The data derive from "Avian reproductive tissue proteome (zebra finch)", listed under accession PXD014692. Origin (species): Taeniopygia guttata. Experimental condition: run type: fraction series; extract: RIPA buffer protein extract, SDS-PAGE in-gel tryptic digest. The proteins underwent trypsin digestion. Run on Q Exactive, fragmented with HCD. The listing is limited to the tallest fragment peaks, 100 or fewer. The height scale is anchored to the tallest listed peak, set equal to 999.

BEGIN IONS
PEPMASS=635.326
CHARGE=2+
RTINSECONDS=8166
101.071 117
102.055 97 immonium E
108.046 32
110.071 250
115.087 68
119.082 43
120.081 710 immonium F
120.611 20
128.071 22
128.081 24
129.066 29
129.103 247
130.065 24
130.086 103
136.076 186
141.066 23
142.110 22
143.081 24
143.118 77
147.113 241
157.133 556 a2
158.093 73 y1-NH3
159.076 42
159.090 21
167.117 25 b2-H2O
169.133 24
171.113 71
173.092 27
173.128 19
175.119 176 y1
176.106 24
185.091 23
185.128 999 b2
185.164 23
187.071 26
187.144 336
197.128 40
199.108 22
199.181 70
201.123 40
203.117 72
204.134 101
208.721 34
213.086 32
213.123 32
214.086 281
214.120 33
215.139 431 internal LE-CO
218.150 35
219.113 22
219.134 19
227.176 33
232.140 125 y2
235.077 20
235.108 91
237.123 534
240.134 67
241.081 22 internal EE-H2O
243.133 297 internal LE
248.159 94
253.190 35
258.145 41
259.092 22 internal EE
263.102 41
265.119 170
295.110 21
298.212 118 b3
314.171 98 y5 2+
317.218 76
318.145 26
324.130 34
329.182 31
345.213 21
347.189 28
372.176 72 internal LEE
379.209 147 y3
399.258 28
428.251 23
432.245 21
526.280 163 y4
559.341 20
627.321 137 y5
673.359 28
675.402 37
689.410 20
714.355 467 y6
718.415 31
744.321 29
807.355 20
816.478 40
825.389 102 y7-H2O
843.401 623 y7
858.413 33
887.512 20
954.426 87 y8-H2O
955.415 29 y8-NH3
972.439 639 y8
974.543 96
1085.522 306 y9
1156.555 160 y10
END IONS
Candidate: LALEESTFFGR, 0.99
Monoisotopic mass: 1268.6401 Da
Intensity explained: 58%
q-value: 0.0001